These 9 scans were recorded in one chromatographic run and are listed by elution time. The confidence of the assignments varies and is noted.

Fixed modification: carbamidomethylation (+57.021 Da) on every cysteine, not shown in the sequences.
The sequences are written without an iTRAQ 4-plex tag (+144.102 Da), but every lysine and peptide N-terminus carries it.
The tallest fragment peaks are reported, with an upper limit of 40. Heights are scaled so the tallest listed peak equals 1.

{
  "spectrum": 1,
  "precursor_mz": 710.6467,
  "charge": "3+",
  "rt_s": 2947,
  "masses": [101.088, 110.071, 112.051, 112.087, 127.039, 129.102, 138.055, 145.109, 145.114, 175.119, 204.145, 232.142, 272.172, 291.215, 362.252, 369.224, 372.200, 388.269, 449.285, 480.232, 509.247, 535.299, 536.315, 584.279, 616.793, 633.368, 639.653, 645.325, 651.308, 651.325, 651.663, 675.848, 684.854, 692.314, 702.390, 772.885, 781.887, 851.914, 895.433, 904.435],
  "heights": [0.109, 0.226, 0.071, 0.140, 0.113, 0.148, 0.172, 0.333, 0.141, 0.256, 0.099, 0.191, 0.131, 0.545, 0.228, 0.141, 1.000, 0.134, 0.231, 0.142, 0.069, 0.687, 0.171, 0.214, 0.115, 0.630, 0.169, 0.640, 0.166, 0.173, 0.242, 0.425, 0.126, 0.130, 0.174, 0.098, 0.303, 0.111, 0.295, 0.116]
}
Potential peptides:
1) SAS(+79.97)PDYNRTNS(+79.97)PSSAK (0.98)
Modified residues: phosphorylation on S3 and phosphorylation on S11 | Formula: C76[13C]6H134N24[15N]2O36P2 | Monoisotopic mass: 2128.9071 Da | Mass error: +5.2 ppm | Bond coverage: 6 of 15 | Protein match: E3 ubiquitin-protein ligase TRIP12 (Trip12, G5E870)
Assignments:
372.200 b3-H3PO4
633.368 y5
291.215 y1
675.848 y11-H3PO4²⁺
145.109 tag ion
781.887 y13-H3PO4²⁺
449.285 y3
362.252 y2
584.279 b5-H3PO4
232.142 b1
702.390 y6-H3PO4
536.315 y4
112.087 immonium R-NH3
616.793 b10-H3PO4²⁺
204.145 a1
509.247 b8-H3PO4²⁺

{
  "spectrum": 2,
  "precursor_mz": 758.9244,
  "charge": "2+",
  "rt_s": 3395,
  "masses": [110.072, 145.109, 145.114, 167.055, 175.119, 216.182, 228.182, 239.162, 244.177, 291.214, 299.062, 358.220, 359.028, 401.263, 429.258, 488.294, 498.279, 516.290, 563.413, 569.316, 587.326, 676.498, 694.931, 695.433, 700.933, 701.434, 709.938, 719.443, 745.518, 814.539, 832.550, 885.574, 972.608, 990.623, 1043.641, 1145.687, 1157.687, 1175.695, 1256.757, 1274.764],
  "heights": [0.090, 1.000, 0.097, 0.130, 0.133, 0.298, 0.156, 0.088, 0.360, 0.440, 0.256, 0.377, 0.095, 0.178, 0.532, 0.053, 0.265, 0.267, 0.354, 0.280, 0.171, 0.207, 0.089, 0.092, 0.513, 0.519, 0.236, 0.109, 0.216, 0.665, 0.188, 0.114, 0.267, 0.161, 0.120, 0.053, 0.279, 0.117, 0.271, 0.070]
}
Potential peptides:
1) VNASASS(+79.97)LKK (0.90)
2) VNASAS(+79.97)SLKK (0.10)
Modified residues: phosphorylation on S7 | Formula: C54[13C]9H114N16[15N]3O21P | Monoisotopic mass: 1515.8387 Da | Mass error: -3.0 ppm | Bond coverage: 8 of 9 | Protein match: Fascin (Fscn1, Q61553)
Assignments, taking the likeliest candidate:
145.109 tag ion
429.258 b3
291.214 y1
358.220 b2
244.177 b1
563.413 y2
216.182 a1
569.316 b5-H2O
516.290 b4
498.279 b4-H2O
709.938 prec-H3PO4²⁺
745.518 y4-H3PO4
676.498 y3
832.550 y5-H3PO4
401.263 a3
587.326 b5
990.623 y7-H3PO4
1175.695 y9-H3PO4
488.294 a4

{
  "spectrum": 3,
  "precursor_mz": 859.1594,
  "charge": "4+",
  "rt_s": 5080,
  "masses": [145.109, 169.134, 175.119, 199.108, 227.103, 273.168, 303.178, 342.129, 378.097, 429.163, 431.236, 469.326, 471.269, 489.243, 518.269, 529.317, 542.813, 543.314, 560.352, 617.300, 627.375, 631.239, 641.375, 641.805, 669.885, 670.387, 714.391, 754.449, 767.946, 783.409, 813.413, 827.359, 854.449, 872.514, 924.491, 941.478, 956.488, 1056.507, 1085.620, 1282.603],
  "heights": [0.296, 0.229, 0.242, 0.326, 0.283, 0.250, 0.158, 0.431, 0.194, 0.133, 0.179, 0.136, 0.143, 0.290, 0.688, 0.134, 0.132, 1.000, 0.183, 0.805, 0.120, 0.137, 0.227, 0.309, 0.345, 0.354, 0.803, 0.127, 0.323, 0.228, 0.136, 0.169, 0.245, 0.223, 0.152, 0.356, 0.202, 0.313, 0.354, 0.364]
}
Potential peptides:
1) QSEQPVKPVGPVM(+15.99)DDAAPEDSAS(+79.97)PVSQQR (0.99)
Modified residues: oxidation on M13 and phosphorylation on S23 | Formula: C135[13C]6H230N39[15N]2O54PS | Monoisotopic mass: 3432.6112 Da | Mass error: -0.8 ppm | Bond coverage: 13 of 28
Assignments:
543.314 b7²⁺
617.300 b4
714.391 y6
518.269 y4
342.129 internal PED
1282.603 y12-H3PO4
941.478 y9-H3PO4
1085.620 b7
670.387 b10²⁺+i
669.885 b10²⁺
199.108 internal PE-CO
767.946 b12²⁺
1056.507 y10-H3PO4
641.805 y12-H3PO4²⁺
145.109 tag ion
489.243 b3
227.103 internal PE
273.168 b1
854.449 y8-H3PO4
175.119 y1
783.409 y7-H3PO4
641.375 b9²⁺
956.488 b15²⁺
378.097 internal M(+15.99)DD
431.236 y3
303.178 y2
469.326 internal PVK
429.163 internal PEDS

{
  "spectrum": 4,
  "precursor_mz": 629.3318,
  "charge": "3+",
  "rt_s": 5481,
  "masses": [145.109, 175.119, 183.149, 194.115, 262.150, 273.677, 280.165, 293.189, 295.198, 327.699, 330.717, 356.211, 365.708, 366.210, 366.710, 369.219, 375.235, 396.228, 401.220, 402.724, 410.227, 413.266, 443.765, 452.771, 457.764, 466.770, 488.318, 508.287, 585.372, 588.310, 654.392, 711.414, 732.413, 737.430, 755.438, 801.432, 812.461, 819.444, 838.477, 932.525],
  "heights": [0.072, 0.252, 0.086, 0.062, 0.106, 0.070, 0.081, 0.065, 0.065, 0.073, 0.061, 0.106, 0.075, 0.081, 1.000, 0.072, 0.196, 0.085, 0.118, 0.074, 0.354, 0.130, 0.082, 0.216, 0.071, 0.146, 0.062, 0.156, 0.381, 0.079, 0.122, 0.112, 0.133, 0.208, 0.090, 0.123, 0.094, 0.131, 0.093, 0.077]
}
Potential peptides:
1) EKADSLTTS(+79.97)PILSR (0.98)
Modified residues: phosphorylation on S9 | Formula: C72[13C]6H137N20[15N]2O29P | Monoisotopic mass: 1884.9801 Da | Mass error: -3.5 ppm | Bond coverage: 9 of 13 | Protein match: Protein inturned (Intu, Q059U7)
Assignments:
366.710 b4²⁺
585.372 y5
410.227 b5²⁺
175.119 y1
375.235 y3
508.287 b7-H2O²⁺
466.770 b6²⁺
732.413 b4
819.444 b5
801.432 b5-H2O
654.392 y6-H3PO4
401.220 b5-H2O²⁺
262.150 y2
755.438 y7-H3PO4
932.525 b6
327.699 y6-H3PO4²⁺
145.109 tag ion
457.764 b6-H2O²⁺
273.677 b2²⁺
293.189 y5²⁺
488.318 y4

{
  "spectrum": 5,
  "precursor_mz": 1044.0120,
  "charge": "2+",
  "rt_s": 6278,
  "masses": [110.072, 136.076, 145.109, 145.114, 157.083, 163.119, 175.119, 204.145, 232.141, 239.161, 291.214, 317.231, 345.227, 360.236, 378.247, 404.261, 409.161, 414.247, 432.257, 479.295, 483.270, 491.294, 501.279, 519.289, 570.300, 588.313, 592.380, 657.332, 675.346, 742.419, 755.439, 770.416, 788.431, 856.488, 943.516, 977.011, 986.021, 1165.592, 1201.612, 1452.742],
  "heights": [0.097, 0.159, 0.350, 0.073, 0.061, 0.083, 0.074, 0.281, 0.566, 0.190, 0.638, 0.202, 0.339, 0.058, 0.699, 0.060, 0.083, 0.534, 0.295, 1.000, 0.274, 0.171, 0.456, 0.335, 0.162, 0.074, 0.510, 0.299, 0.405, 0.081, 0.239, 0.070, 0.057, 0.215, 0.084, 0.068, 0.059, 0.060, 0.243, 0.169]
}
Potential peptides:
1) SLSSS(+79.97)SIGSNSTYLTSK (0.50)
2) SLSSSS(+79.97)IGSNSTYLTSK (0.45)
Protein match: Adhesion G-protein coupled receptor G6 (Adgrg6, Q6F3F9)
Assignments, taking the likeliest candidate:
479.295 y3
378.247 y2
291.214 y1
232.141 b1
414.247 b3-H2O
592.380 y4
501.279 b4-H2O
675.346 b6-H3PO4
145.109 tag ion
345.227 b2
519.289 b4
432.257 b3
204.145 a1
1201.612 y10
755.439 y5
856.488 y6
317.231 a2
491.294 a4
136.076 immonium Y
943.516 y7
588.313 b5-H3PO4
404.261 a3
360.236 y2-H2O
788.431 b7-H3PO4

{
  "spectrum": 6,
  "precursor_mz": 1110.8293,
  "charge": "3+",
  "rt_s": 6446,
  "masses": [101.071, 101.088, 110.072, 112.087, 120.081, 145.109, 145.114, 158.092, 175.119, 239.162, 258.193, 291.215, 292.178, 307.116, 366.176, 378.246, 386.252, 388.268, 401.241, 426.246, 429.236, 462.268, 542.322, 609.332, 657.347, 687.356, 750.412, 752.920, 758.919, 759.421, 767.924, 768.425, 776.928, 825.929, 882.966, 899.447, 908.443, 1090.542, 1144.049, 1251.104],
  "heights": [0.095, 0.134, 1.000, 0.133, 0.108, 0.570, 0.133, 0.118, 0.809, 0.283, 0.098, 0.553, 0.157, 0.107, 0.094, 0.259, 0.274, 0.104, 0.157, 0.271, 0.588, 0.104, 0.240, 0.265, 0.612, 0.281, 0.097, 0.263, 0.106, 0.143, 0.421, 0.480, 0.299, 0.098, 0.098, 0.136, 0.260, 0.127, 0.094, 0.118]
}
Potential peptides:
1) FHLDQNM(+15.99)GS(+79.97)S(+79.97)EPDLRSSPVNSHLSLSR (0.30)
2) FHLDQNM(+15.99)GS(+79.97)SEPDLRSSPVNS(+79.97)HLSLSR (0.10)
3) FHLDQNM(+15.99)GSS(+79.97)EPDLRSSPVNS(+79.97)HLSLSR (0.10)
4) FHLDQNM(+15.99)GS(+79.97)SEPDLRSS(+79.97)PVNSHLSLSR (0.10)
5) another sequence or form (0.40)
Assignments, taking the likeliest candidate:
110.072 immonium H
175.119 y1
657.347 b4
429.236 b2
145.109 tag ion
768.425 y14-NH3²⁺
767.924 y14-H2O²⁺
776.928 y14²⁺
542.322 b3
292.178 b1
401.241 a2
899.447 b6
112.087 immonium R-NH3
158.092 y1-NH3
120.081 immonium F
462.268 y4
825.929 y15-NH3²⁺
882.966 y16²⁺
101.071 immonium Q
366.176 internal HLD

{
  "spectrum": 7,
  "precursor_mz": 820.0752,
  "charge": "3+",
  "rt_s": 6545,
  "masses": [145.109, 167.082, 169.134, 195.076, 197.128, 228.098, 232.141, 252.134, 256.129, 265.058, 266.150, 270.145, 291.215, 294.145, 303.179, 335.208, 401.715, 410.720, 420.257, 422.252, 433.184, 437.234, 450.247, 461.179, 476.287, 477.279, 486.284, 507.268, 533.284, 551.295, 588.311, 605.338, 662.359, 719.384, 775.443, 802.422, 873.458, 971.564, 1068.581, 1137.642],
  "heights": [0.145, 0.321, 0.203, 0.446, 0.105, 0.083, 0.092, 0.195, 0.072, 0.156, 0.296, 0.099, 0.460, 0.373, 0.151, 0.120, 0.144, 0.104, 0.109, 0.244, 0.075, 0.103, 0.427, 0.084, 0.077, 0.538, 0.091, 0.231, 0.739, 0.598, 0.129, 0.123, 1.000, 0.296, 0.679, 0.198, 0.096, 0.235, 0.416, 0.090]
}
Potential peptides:
1) SAFTPAT(+79.97)ATGSSPSPVLGQGEK (0.70)
2) SAFTPATATGSS(+79.97)PSPVLGQGEK (0.10)
3) SAFTPATATGSSPS(+79.97)PVLGQGEK (0.10)
4) SAFTPATAT(+79.97)GSSPSPVLGQGEK (0.05)
Protein match: Intersectin-1 (Itsn1, Q9Z0R4)
Assignments, taking the likeliest candidate:
662.359 y5
533.284 b4-H2O
775.443 y6
551.295 b4
477.279 y3
291.215 y1
450.247 b3
719.384 b6
422.252 a3
971.564 y8
169.134 internal PV-CO
802.422 b7-H3PO4
252.134 internal TPA-H2O
303.179 b2
145.109 tag ion
588.311 y4-NH3
605.338 y4
420.257 y2
197.128 internal PV
270.145 internal TPA
873.458 b8-H3PO4
232.141 b1
486.284 y8²⁺
1137.642 y10-H2O

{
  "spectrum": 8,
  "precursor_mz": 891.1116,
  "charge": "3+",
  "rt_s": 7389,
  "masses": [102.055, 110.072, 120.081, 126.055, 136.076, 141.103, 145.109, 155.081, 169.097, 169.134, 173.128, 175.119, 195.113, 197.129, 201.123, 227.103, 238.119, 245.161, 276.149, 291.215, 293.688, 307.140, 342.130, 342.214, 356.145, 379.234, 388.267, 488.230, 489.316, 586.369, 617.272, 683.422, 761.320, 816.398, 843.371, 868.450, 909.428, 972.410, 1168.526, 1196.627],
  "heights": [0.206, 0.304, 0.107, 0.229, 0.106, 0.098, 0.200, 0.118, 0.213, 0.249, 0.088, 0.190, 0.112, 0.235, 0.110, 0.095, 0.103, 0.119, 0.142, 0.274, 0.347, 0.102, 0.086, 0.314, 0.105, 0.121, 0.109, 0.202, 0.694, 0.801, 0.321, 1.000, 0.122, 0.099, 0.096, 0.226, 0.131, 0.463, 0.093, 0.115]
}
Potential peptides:
1) MPDEPEEPVVTVSS(+79.97)PAVPPPTK (0.60)
2) MPDEPEEPVVTVS(+79.97)SPAVPPPTK (0.20)
3) MPDEPEEPVVT(+79.97)VSSPAVPPPTK (0.10)
Protein match: Bromodomain-containing protein 4 (Brd4, Q9ESU6)
Assignments, taking the likeliest candidate:
683.422 y5
586.369 y4
489.316 y3
972.410 b7
293.688 y4²⁺
617.272 b4
342.214 y5²⁺
291.215 y1
169.134 internal PV-CO
197.129 internal PV
169.097 internal PA
102.055 immonium E
488.230 b3
145.109 tag ion
276.149 b1
245.161 y3²⁺
195.113 internal PP
201.123 internal VT
356.145 internal EPE
141.103 internal PA-CO
843.371 b6
227.103 internal EP
1168.526 b9
173.128 internal VT-CO
342.130 internal PDE

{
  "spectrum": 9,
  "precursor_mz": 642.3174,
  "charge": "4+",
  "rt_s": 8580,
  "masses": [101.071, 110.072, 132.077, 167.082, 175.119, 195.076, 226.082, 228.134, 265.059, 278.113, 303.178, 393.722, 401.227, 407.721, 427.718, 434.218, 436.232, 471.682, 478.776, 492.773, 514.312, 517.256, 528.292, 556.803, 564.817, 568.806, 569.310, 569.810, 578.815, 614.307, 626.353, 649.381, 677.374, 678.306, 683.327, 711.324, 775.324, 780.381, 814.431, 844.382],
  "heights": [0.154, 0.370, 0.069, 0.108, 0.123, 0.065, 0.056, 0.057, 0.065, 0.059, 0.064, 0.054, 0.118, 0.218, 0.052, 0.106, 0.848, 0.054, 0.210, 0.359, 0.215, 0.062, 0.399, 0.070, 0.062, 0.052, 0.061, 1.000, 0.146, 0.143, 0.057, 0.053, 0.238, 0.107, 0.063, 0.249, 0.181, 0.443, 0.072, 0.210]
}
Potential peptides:
1) QGAIYHGLATLLNQPS(+79.97)PM(+15.99)MQR (0.85)
2) QGAIYHGLATLLNQPS(+79.97)PMM(+15.99)QR (0.10)
Modified residues: phosphorylation on S16 and oxidation on M18 | Formula: C105[13C]3H177N31[15N]O34PS2 | Monoisotopic mass: 2565.2355 Da | Mass error: +1.9 ppm | Bond coverage: 13 of 20 | Protein match: Afadin (Afdn, Q9QZQ1)
Assignments, taking the likeliest candidate:
569.810 b10-H2O²⁺
436.232 b7²⁺
528.292 b9²⁺
110.072 immonium H
492.773 b8²⁺
677.374 b5
407.721 b6²⁺
514.312 b4
844.382 y7-H3PO4
101.071 immonium Q
578.815 b10²⁺
614.307 y5-CH4SO
175.119 y1
401.227 b3
678.306 y5
434.218 y3
814.431 b6
265.059 internal PS(+79.97)
303.178 y2
517.256 y4-CH4SO
228.134 internal LN
626.353 b11-H2O²⁺
471.682 y7²⁺
649.381 a5
427.718 b7-NH3²⁺

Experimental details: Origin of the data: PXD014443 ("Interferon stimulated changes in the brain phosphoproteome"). Sample source (organism): Mus musculus. Sample conditions: material: primary astrocytes; extract: singly phosphorylated peptides; fraction: 2. Digested with trypsin. The mass spectrometer was Q Exactive.